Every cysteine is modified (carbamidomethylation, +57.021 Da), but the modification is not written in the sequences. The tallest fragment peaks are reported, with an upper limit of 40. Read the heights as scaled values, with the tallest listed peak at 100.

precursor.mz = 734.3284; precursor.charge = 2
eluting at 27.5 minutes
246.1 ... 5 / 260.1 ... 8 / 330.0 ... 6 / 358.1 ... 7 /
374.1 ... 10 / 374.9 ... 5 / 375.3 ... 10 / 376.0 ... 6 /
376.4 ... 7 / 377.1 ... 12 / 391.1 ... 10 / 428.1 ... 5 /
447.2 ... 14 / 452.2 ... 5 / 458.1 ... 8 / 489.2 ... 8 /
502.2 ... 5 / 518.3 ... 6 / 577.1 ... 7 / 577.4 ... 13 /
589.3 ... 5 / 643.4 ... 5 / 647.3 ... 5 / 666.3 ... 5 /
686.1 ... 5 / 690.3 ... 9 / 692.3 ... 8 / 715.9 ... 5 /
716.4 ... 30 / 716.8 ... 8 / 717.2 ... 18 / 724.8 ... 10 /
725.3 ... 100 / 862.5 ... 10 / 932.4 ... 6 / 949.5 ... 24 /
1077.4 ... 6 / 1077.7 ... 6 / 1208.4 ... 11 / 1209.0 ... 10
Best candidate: QMMQSQSEAASAAK (99%)
Elemental formula: C57H98N18O23S2
Monoisotopic mass: 1466.6494 Da
Precursor error: -4.8 ppm
Matched intensity: 55%
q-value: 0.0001
Protein's organism: Prymnesium parvum
Annotated peaks:
m/z 260.1: b2
m/z 374.1: b3-NH3
m/z 391.1: b3
m/z 447.2: y5
m/z 502.2: b4-NH3
m/z 518.3: y6
m/z 589.3: b5-NH3
m/z 647.3: y7
m/z 716.4: b6-H2O or y8-H2O
m/z 725.3: parent-H2O++
m/z 862.5: y9
m/z 949.5: y10
m/z 1077.4: y11
m/z 1208.4: y12

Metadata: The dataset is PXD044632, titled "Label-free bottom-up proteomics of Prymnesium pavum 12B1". Sampled organism(s): Prymnesium parvum. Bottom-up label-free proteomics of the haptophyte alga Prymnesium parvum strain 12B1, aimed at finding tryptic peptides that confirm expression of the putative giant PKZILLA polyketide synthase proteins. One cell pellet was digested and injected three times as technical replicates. Experimental condition: strain: 12B1; material: lyophilized cell pellet; extract: tryptic peptides (urea/SDS lysate). Digestion enzyme: trypsin. Fragment spectra were generated by CID and measured on Orbitrap Fusion. Low-resolution MS/MS; allow 0.5 m/z on fragment masses.